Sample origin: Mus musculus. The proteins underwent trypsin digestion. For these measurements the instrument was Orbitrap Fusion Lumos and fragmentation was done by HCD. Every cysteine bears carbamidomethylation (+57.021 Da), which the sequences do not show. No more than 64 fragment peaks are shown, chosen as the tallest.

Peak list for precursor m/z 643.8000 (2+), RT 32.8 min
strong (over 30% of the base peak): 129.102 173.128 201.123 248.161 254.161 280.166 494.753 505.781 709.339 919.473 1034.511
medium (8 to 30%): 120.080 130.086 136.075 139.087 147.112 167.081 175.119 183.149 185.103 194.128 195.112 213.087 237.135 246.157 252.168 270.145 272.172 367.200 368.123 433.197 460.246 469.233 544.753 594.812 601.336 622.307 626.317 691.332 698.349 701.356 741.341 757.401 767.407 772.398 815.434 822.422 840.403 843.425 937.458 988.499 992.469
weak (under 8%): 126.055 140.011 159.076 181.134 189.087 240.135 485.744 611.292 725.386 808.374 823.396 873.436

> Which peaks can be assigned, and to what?
y_1 +K at 147.112, y_2 +T at 248.161, y_6 at 622.307, y_7 +S at 709.339, y_8 +L at 822.422, y_9 +P at 919.473, y_9^2+ at 460.246, b_2 +SL at 201.123, b_3 +S[+79.9663] at 368.123, y_1-H2O at 129.102, y_1-NH3 at 130.086, y_7-H2O at 691.332, y_10-H3PO4 at 988.499, y_10-H3PO4^2+ at 494.753, b_3-H3PO4 at 270.145, b_4-H3PO4 at 367.200, b_8-H3PO4 at 725.386, a_2 at 173.128, parent-H3PO4^2+ at 594.812

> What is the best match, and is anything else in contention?
SLS[+79.9663]PLSGTTDTK
Chance of being right: 0.99
Next best: none